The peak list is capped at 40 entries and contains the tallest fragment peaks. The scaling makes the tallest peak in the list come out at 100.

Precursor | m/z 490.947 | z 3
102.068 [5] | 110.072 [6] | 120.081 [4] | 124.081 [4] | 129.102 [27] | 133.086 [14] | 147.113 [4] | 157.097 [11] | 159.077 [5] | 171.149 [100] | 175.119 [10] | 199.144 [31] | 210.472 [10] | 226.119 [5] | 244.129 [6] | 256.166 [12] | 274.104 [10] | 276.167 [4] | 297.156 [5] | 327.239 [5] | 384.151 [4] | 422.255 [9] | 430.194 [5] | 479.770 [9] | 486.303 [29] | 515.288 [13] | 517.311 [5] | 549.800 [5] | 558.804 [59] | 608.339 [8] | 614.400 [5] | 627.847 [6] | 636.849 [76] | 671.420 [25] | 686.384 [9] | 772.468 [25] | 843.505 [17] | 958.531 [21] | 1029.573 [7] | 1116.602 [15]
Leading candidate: VVGVSADATGKPITR (0.99)
Modified residues: none
Molecular formula: C63H111N19O21
Bonds covered: 13 of 14
Precursor neutral mass: 1469.819 Da
Order not fixed by the main ion series: P12-I13
Interpreted peaks: 129.102 -> internal VG-CO | 157.097 -> internal VG | 159.077 -> internal SA | 171.149 -> a2 | 175.119 -> y1 | 199.144 -> b2 | 226.119 -> internal GVS-H2O | 244.129 -> internal GVS | 256.166 -> b3 | 274.104 -> internal SAD | 276.167 -> y2 | 422.255 -> y8^2 | 479.770 -> y9^2 | 486.303 -> y4 | 515.288 -> y10^2 | 549.800 -> y11-H2O^2 | 558.804 -> y11^2 | 608.339 -> y12^2 | 614.400 -> y5 | 627.847 -> y13-H2O^2 | 636.849 -> y13^2 | 671.420 -> y6 | 686.384 -> y14^2 | 772.468 -> y7 | 843.505 -> y8 | 958.531 -> y9 | 1029.573 -> y10 | 1116.602 -> y11

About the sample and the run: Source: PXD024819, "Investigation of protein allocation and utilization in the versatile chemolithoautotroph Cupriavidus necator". Sample source (organism): Cupriavidus necator H16. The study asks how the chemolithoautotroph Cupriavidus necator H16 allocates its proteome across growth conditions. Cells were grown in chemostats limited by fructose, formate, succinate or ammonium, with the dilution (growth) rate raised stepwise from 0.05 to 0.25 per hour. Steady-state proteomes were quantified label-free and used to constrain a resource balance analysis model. The sample: strain: H16 (DSM 428); genome: GCA_000009285.2; material: whole cells; setting: chemostat steady state; medium: minimal medium, ammonium limitation (fructose carbon source); dilution rate: 0.25 per hour. The peptides result from digestion with trypsin. MS2 spectra: HCD, acquired on Q Exactive HF.